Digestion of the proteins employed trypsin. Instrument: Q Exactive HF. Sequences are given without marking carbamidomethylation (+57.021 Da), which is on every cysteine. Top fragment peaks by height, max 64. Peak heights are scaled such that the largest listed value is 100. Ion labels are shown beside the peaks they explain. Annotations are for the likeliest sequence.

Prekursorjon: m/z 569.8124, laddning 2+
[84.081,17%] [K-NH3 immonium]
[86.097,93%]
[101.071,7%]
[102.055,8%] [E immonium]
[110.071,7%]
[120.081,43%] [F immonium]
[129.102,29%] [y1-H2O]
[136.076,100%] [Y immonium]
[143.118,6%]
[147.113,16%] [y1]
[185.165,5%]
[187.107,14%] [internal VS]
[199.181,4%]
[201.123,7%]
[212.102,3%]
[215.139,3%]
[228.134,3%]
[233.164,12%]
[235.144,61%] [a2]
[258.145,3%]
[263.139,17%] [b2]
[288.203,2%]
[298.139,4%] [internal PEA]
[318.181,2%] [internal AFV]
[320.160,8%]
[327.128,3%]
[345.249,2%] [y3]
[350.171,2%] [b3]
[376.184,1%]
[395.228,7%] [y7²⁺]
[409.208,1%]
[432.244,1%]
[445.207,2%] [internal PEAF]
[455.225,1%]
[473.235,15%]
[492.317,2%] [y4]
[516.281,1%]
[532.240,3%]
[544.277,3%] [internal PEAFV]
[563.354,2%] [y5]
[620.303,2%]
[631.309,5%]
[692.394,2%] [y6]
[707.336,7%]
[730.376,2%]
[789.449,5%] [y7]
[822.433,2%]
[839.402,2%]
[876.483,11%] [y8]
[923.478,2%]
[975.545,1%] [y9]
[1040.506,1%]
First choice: YVSPEAFVVK
ID confidence: high, 99%
Elemental formula: C55H83N11O15
Calculated mass: 1137.6070 Da
Precursor mass error: +2.8 ppm
Intensity explained: 62%
Observed mass: 1137.610 Da
Stretches of unproven order: none